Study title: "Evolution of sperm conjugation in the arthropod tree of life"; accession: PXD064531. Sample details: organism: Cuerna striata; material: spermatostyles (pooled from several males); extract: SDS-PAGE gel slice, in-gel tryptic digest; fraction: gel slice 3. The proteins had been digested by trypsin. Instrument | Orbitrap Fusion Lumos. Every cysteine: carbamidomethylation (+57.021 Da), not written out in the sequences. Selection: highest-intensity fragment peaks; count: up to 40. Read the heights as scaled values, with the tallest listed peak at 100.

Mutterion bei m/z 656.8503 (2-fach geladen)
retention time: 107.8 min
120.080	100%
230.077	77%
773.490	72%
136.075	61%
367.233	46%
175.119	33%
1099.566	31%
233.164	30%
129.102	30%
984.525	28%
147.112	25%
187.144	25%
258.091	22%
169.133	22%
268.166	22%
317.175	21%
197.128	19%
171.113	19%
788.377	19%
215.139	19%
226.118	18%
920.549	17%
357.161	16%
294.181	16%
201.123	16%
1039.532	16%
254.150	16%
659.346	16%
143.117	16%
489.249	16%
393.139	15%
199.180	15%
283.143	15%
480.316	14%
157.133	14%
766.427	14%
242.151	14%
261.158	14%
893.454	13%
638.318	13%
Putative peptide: DNYFPVAVIFK (99%)
Chemical formula: C65H93N13O16
Calculated mass: 1311.6863 Da
Precursor mass error: -0.2 ppm
Explained intensity: 48%
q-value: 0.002
Residues whose order the peaks leave open: D1-N2, P5-I9
What each peak is: 120.080: Imm-F; 129.102: y1-H2O; 136.075: Imm-Y; 147.112: y1; 230.077: b2; 268.166: internal-PVA; 294.181: y2; 367.233: internal-PVAV; 393.139: b3; 480.316: internal-PVAVI; 773.490: y7; 920.549: y8